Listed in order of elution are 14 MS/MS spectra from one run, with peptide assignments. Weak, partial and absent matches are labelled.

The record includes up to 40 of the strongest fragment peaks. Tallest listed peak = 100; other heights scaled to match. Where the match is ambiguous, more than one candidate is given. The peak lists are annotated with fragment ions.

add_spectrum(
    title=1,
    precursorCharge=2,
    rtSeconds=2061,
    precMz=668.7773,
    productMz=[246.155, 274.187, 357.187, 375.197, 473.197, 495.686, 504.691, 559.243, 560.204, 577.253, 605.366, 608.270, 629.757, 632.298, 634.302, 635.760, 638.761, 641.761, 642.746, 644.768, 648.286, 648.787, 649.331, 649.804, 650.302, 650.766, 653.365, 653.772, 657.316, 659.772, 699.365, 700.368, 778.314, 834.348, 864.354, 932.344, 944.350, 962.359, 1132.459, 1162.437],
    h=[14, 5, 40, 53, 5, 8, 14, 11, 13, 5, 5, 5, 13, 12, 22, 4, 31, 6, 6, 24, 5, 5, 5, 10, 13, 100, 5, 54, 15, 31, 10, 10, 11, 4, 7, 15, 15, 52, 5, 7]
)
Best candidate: unassigned

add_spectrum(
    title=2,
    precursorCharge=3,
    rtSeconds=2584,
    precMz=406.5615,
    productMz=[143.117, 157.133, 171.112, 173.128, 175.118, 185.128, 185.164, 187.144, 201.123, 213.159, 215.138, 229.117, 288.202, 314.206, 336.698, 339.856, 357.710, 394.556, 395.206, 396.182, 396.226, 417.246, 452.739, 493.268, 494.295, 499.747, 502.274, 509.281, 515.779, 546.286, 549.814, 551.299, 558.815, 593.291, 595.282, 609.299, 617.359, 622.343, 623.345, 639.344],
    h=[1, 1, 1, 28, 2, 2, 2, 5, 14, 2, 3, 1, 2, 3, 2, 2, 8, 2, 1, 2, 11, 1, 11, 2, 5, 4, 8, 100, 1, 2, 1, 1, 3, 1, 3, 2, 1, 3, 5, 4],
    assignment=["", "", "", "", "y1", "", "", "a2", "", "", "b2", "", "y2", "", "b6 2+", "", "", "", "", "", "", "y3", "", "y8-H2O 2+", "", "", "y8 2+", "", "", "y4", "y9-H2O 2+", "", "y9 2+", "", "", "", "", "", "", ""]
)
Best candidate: TLKVTEEEIR [highly likely, 85%] / something unlisted [less likely, 15%]

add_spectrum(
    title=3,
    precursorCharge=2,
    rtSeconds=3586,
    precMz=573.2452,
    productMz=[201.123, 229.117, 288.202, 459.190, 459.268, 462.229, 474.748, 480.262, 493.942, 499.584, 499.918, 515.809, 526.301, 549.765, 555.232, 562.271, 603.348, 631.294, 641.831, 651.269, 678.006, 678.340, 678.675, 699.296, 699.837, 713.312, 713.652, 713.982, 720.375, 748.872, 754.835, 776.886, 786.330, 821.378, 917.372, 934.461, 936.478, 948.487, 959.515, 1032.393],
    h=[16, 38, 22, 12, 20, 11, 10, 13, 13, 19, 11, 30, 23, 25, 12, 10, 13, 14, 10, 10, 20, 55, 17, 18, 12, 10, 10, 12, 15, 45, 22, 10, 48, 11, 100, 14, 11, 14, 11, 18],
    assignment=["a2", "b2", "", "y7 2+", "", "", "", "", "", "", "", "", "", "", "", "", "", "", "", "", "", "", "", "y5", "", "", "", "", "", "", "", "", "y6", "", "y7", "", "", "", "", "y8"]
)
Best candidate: IDMSEYMEK [more likely than not, 80%] / something unlisted [less likely, 20%]

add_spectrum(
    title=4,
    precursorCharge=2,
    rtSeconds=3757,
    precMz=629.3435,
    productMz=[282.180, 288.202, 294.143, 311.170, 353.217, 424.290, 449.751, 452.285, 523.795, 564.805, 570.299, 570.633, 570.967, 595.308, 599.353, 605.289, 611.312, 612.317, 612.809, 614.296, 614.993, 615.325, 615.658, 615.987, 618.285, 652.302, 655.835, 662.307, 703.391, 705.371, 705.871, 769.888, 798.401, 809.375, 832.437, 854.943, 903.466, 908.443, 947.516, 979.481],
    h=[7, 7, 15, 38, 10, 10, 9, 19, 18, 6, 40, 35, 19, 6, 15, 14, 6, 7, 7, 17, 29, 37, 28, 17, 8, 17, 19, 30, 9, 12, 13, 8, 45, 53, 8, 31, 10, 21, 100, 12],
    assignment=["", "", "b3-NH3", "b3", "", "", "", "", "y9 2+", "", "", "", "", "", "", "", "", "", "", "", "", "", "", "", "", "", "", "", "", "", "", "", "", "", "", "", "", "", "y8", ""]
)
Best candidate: NPVPVSLEFQK [less likely, 30%] / something unlisted [more likely than not, 70%]

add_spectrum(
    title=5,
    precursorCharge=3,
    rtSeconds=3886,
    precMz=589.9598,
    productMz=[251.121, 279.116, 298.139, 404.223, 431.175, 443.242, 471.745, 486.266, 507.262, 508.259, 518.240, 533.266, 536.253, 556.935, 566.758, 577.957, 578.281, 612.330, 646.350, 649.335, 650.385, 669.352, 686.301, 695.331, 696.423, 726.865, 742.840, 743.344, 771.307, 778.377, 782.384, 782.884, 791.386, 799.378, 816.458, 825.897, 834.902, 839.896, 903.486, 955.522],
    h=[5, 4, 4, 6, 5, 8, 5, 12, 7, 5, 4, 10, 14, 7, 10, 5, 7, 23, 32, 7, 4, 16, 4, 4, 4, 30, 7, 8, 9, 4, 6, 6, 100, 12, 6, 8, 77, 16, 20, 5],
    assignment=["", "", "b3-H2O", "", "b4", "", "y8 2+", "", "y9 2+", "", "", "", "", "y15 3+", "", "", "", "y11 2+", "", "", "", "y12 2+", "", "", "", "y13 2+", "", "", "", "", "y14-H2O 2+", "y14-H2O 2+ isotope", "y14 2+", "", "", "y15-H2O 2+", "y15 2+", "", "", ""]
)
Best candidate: VSEDNPLAMEGHSILR [highly likely, 90%]

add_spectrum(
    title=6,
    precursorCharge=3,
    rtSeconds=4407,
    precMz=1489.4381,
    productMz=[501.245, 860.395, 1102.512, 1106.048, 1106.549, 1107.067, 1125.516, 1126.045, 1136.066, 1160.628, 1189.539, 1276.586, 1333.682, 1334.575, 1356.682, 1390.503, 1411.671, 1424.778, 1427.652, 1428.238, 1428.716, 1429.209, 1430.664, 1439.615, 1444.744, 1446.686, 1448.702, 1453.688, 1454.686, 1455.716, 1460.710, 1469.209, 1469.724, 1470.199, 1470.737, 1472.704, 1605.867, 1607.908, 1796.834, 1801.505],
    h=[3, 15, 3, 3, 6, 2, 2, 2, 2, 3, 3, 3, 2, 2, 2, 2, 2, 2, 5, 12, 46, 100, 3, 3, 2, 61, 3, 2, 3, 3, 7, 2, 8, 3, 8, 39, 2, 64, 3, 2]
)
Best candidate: no peptide assigned

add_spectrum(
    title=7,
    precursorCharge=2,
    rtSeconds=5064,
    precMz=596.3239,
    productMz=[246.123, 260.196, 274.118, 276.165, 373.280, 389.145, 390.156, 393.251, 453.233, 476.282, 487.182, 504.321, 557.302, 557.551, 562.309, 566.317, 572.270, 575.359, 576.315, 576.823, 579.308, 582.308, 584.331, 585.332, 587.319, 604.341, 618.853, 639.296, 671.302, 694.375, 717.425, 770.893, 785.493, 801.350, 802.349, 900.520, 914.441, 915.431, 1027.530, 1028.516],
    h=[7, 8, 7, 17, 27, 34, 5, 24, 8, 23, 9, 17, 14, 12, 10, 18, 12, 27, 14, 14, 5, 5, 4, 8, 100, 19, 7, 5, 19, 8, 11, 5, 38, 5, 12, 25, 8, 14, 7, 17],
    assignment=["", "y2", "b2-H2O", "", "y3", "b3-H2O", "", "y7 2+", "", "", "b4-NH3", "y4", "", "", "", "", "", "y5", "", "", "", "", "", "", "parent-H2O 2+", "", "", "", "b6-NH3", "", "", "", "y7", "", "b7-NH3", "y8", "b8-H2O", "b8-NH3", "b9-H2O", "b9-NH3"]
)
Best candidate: QYDPIAMLIK [almost certain, 98%]

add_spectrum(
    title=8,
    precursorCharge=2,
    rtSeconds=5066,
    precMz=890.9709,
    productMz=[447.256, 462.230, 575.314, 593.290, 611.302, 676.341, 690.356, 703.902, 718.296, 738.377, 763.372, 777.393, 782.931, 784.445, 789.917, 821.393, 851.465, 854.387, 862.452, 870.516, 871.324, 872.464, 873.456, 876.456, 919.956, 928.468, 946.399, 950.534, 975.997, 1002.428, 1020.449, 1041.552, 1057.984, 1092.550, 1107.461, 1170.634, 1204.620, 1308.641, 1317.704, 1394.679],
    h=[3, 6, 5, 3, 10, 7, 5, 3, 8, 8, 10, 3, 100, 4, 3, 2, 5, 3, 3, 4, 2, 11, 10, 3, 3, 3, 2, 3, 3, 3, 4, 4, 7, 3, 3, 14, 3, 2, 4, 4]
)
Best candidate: none found

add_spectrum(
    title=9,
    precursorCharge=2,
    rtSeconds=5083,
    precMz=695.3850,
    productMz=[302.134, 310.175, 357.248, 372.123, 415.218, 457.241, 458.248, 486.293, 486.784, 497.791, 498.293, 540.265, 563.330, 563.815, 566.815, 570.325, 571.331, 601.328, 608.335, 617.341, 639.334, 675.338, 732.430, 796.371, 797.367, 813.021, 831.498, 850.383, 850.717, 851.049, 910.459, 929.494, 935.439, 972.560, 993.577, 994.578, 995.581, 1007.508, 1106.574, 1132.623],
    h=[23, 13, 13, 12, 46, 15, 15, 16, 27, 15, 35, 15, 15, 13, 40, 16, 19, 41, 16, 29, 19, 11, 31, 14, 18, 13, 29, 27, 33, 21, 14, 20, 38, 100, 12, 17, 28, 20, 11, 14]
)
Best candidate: unidentified

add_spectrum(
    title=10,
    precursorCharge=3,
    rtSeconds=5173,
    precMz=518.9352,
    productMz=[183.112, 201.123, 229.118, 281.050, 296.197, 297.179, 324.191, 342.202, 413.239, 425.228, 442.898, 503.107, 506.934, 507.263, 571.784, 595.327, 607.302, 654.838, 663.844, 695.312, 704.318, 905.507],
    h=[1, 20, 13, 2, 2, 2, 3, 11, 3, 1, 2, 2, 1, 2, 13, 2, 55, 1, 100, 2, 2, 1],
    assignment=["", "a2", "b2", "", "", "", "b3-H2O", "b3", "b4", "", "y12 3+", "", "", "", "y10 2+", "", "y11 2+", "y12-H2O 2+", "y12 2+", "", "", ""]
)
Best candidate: DLLASEAVALMEHR [about even, 60%] / something unlisted [about even, 40%]

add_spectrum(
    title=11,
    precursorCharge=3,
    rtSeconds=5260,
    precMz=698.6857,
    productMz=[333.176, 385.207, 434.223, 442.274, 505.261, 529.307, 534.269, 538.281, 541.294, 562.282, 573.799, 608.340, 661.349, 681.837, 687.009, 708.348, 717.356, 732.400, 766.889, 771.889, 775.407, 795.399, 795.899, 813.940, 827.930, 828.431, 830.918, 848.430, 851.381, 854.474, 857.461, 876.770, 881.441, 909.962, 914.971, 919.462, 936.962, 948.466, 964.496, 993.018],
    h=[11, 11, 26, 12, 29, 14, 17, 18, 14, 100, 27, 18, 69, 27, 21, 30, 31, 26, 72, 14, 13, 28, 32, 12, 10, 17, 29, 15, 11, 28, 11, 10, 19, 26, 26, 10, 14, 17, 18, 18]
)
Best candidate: unassigned

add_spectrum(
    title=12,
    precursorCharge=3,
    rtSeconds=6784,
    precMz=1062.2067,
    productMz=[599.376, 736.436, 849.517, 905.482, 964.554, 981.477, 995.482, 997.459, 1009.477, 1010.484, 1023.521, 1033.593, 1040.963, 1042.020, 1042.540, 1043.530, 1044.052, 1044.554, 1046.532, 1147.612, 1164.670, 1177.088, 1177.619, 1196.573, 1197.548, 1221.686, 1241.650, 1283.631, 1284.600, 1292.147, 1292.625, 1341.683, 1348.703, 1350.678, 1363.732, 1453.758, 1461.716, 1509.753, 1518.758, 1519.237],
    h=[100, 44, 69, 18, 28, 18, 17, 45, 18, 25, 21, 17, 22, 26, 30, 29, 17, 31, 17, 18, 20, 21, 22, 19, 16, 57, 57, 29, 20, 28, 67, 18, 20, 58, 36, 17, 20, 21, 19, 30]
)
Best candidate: no confident match

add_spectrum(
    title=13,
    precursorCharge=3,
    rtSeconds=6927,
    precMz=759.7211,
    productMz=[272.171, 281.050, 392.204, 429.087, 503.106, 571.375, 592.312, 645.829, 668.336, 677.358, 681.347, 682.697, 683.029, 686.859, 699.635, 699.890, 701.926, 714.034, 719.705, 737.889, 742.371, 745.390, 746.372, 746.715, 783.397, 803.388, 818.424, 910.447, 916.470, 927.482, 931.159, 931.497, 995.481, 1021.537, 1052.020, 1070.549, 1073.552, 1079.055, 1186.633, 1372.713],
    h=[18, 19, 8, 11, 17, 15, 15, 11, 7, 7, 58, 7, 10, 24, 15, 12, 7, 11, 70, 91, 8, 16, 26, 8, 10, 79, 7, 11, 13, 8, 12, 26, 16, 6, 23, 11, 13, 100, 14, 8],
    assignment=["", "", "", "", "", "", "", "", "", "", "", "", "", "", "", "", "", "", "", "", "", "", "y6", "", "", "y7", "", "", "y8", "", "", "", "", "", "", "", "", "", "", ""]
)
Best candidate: SGAVNAGLFAASMLALGDDDLLR [about even, 60%] / something unlisted [about even, 40%]

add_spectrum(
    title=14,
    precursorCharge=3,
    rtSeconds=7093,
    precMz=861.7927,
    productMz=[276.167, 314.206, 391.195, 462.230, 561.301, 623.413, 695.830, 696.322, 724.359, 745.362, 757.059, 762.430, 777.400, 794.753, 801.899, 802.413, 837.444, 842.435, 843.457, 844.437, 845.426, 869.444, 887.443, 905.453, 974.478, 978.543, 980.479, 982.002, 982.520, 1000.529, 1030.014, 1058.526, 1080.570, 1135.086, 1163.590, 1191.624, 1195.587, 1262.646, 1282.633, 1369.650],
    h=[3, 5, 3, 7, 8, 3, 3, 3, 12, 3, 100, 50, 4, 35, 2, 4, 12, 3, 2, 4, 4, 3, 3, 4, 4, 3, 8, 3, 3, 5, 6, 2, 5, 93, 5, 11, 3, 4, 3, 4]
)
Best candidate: not identified

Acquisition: Enzyme: trypsin. Fragmentation by CID; spectra measured on LTQ Orbitrap Velos.